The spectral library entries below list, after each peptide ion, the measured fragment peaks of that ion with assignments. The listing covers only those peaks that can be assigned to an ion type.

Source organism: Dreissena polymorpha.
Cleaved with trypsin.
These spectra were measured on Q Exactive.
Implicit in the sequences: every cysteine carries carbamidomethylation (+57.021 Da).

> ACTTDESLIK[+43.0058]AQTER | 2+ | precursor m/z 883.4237
175.119 | 44 "y1"
232.075 | 52 "b2"
333.122 | 10 "b3"
405.208 | 25 "y3"
416.156 | 11 "b4-H2O"
533.266 | 34 "y4"
604.308 | 100 "y5"
758.376 | 36 "y6-NH3"
775.406 | 63 "y6"
871.463 | 35 "y7-NH3"
888.487 | 42 "y7"
991.445 | 24 "b9"
1001.570 | 27 "y8"
1071.581 | 22 "y9-NH3"
1088.613 | 53 "y9"
1200.609 | 10 "y10-NH3"
1217.645 | 27 "y10"
1315.635 | 22 "y11-NH3"
1332.674 | 20 "y11"
1416.705 | 20 "y12-NH3"
1517.739 | 26 "y13-NH3"
1534.773 | 10 "y13"
Reliability: strong